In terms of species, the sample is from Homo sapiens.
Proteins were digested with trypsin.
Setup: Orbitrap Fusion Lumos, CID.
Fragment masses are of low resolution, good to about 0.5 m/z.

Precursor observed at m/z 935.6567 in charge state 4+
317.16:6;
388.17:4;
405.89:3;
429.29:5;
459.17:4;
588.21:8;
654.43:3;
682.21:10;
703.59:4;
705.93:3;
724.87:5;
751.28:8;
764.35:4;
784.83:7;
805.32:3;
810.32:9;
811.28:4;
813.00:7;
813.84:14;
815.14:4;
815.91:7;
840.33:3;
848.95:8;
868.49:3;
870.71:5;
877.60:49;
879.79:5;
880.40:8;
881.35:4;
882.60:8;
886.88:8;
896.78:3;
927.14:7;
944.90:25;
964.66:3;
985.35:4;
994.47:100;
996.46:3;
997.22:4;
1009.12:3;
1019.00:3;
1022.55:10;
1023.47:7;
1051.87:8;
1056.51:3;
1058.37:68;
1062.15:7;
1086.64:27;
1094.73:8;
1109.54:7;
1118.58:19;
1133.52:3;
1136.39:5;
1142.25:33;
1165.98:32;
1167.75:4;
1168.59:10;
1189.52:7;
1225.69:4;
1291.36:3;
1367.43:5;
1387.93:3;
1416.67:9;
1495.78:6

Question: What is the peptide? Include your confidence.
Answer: [TMT6plex]-QAPGVGAVGGGS[Phospho]PEREEVGAGYNS[Phospho]EDEYEAAAAR
Reliability: fairly confident, 90%
Other contenders: [TMT6plex]-QAPGVGAVGGGS[Phospho]PEREEVGAGY[Phospho]NSEDEYEAAAAR - doubtful, 5%
The doubt is over which residue is modified.

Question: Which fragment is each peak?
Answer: 317.16 y3, 388.17 y4, 429.29 b2, 459.17 y5, 588.21 y6, 682.21 b5, 751.28 y7, 764.35 y14-98^2, 784.83 y13^2, 810.32 b7, 811.28 b7 iso1, 848.95 y15^2, 877.60 y16^2 or y17-98^2, 879.79 b16^2, 880.40 y8, 881.35 y8 iso1, 994.47 b18^2, 1009.12 b20-98^2, 1022.55 b19^2, 1058.37 b20^2, 1086.64 b21^2, 1291.36 y11

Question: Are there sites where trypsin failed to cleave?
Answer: Yes, 1; the enzyme did not cut after R15.

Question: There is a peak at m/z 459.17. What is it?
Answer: m/z 459.17 represents y5, namely the last 5 residues (AAAAR), charge 1+.

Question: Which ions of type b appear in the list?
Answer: b2, b5, b7, b16, b18, b19, b20 and b21.